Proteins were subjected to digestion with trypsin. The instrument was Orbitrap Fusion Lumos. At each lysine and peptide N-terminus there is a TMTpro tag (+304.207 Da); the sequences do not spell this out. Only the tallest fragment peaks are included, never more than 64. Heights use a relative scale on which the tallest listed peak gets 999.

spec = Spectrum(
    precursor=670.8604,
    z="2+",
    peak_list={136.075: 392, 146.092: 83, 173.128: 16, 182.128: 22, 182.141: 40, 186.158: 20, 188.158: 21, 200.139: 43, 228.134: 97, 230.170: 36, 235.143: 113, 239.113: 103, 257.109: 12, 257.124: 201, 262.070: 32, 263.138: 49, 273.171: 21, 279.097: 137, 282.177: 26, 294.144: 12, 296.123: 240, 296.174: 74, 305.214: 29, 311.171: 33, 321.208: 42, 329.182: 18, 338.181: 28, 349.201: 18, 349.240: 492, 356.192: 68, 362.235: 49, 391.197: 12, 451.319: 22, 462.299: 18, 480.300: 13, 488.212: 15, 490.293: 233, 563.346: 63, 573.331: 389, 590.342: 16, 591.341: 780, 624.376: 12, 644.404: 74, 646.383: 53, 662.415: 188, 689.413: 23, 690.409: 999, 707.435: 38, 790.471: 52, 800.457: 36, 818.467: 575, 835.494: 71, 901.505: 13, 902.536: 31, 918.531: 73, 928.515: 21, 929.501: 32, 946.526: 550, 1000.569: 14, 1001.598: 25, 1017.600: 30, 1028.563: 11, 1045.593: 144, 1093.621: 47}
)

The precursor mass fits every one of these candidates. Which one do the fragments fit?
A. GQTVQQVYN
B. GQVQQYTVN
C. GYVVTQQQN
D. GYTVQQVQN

The answer is A, GQTVQQVYN. Count of matched b and y ions: 8 for A, 2 for B, 2 for C and 1 for D.

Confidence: 0.99
Assigned peaks:
  296.123 y2+
  362.235 b1+
  490.293 b2+
  591.341 b3+
  690.409 b4+
  818.467 b5+
  946.526 b6+
  1045.593 b7+
  279.097 y2-NH3+
  573.331 b3-H2O+
  800.457 b5-H2O+
  928.515 b6-H2O+
  929.501 b6-NH3+
  1028.563 b7-NH3+
  462.299 a2+
  563.346 a3+
  662.415 a4+
  790.471 a5+
  918.531 a6+
  1017.600 a7+
  200.139 int VQ-CO
  228.134 int VQ
  235.143 int VY-CO
  257.124 int QQ
  263.138 int VY
  311.171 int QTV-H2O
  329.182 int QTV
  356.192 int VQQ
  391.197 int QVY
  136.075 imm(Y)
  305.214 whole tag